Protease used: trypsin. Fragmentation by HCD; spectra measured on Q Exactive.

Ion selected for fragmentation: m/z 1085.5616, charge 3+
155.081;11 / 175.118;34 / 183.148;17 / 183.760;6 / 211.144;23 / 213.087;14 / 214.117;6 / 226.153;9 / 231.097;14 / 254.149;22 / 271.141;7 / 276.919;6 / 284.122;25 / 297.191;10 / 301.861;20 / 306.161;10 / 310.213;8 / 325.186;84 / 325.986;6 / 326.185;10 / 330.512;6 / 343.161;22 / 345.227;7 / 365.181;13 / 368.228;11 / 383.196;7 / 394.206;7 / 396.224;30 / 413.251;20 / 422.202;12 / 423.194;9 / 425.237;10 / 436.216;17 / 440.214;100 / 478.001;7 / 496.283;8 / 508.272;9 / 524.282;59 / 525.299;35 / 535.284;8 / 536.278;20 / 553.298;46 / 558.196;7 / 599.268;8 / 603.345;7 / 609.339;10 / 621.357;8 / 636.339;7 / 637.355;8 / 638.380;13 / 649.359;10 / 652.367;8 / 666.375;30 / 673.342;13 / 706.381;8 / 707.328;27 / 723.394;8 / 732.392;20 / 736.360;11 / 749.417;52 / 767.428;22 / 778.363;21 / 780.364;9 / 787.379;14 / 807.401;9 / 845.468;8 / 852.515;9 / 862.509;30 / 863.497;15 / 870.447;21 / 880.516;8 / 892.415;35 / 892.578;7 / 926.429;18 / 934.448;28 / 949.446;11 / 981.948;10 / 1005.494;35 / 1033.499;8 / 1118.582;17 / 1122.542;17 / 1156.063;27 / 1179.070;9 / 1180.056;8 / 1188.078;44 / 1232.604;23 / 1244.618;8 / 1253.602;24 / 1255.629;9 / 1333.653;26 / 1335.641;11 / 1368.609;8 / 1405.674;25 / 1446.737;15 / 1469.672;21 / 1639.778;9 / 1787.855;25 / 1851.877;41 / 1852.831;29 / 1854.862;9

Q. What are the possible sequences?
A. PLNDLLTLPGVAAQPDAVTDGYVFNHTM[Oxidation]IR
Estimated probability: 0.99

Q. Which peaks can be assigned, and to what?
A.
- 175.118: y1
- 536.278: y4
- 673.342: y5
- 787.379: y6
- 934.448: y7
- 1253.602: y10
- 1469.672: y12
- 1639.778: y14
- 1851.877: y16
- 926.429: y16^2+
- 1188.078: y22^2+
- 1244.618: y23^2+
- 211.144: b2
- 325.186: b3
- 440.214: b4
- 553.298: b5
- 666.375: b6
- 767.428: b7
- 880.516: b8
- 1405.674: y12-CH4SO
- 1787.855: y16-CH4SO
- 981.948: y17-NH3^2+
- 1179.070: y22-H2O^2+
- 422.202: b4-H2O
- 423.194: b4-NH3
- 535.284: b5-H2O
- 649.359: b6-NH3
- 749.417: b7-H2O
- 862.509: b8-H2O
- 863.497: b8-NH3
- 183.148: a2
- 297.191: a3
- 525.299: a5
- 638.380: a6
- 852.515: a8
- 155.081: internal-PG
- 213.087: internal-PD
- 254.149: internal-PGV
- 271.141: internal-AAQ
- 284.122: internal-PDA
- 343.161: internal-LND
- 396.224: internal-PGVAA
- 524.282: internal-PGVAAQ
- 599.268: internal-PDAVTD

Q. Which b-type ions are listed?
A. b2, b3, b4, b5, b6, b7 and b8.

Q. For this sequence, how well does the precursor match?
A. From the calculated m/z, 1085.5553, an error of +5.8 ppm follows.

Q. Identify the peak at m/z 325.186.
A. m/z 325.186 = b3; the first 3 residues (PLN), charge 1+.